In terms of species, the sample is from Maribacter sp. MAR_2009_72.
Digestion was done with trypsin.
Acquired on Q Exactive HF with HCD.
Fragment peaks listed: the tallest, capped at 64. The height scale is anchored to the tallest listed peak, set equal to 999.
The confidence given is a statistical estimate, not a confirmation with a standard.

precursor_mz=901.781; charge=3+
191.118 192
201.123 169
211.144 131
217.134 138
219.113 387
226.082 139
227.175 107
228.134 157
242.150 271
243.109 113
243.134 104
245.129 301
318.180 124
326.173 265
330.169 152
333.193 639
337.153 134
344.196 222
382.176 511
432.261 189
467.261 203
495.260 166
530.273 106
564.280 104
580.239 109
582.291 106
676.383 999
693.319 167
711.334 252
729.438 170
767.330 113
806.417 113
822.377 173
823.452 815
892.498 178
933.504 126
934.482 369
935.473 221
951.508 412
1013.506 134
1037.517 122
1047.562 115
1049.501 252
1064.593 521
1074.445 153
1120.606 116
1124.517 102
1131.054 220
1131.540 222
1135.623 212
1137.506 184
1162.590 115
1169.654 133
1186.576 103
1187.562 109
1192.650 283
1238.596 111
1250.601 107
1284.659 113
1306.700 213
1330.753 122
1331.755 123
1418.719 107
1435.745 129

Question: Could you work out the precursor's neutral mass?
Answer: It is 2702.321 Da, since (m/z − 1.00728) × 3 gives that value.

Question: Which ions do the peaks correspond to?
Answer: y(2) +WK (333.193), y(3) +V (432.261), y(5) +PF (676.383), y(6) +F (823.452), y(7) +Q (951.508), y(8) +L (1064.593), y(9) +A (1135.623), y(10) +G (1192.650), y(11) +N (1306.700), y(12) +E (1435.745), b(2) +FA (219.113), b(3) +Y (382.176), b(4) +L (495.260), b(5) +S (582.291), b(6) +E (711.334), y(7)-NH3 (934.482), y(8)-NH3 (1047.562), y(12)-NH3 (1418.719), b(5)-H2O (564.280), b(6)-H2O (693.319), b(7)-H2O (806.417), b(10)-H2O (1137.506), b(11)-H2O (1250.601), a(2) (191.118), internal LS (201.123), internal FP-CO (217.134), internal LQ (242.150), internal NGA (243.109), internal EI (243.134), internal FP (245.129), internal LSE (330.169), internal PFV (344.196), internal PFVW (530.273)

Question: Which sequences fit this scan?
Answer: FAYLSEIEDSIENGALQFPFVWK, probability 0.99

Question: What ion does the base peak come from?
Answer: m/z 676.383 corresponds to y(5), i.e. the last 5 residues (PFVWK), charge 1+.

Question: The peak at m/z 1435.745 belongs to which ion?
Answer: For m/z 1435.745, the assignment is y(12): the last 12 residues (ENGALQFPFVWK), charge 1+.

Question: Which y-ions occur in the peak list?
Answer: y2, y3, y5, y6, y7, y8, y9, y10, y11 and y12.